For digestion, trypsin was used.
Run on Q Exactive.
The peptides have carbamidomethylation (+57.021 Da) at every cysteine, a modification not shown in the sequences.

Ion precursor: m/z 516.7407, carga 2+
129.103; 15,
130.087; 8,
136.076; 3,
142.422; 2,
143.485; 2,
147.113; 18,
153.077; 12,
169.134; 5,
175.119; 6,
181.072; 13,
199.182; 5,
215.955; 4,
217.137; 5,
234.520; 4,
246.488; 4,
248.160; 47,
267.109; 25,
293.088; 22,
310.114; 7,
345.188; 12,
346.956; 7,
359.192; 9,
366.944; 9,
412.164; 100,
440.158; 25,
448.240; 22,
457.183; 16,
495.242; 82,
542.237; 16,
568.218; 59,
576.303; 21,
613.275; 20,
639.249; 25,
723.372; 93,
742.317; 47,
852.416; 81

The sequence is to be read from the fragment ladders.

Taking the precursor at m/z 516.7407 with its charge of 2+, we get a neutral mass of 1031.467 Da.

The y series goes from the C-terminus, and its starting value is water plus a proton (19.018):
y1 147.113: +128.095 = K
y2 248.160: +101.047 = T
y4 448.240: +200.080 = tentatively A + E, order unknown
y5 576.303: +128.063 = Q
y6 723.372: +147.069 = F
y7 852.416: +129.044 = E
Final y -> MH+: 180.06 = H with the terminal +43.01

b ladder (N-terminus first), start = proton (1.007):
b1 181.072: +180.065 = H with the terminal +43.01
b2 310.114: +129.042 = E
b3 457.183: +147.069 = F

The steps fix [Carbamyl]-HEFQ{200.080}TK, where a mass stands for residues that they leave open.

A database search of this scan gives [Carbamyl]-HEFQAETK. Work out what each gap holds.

The gap of 200.080 is AE, calculated 200.080.
The whole peptide comes to 1031.467 Da, against 1031.467 measured.

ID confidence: very likely, 90%
Ion assignments: 129.103 (y1-H2O), 130.087 (y1-NH3), 147.113 (y1), 153.077 (a1), 181.072 (b1), 248.160 (y2), 310.114 (b2), 359.192 (y3-H2O), 448.240 (y4), 457.183 (b3), 568.218 (b4-NH3), 576.303 (y5), 639.249 (b5-NH3), 723.372 (y6), 852.416 (y7)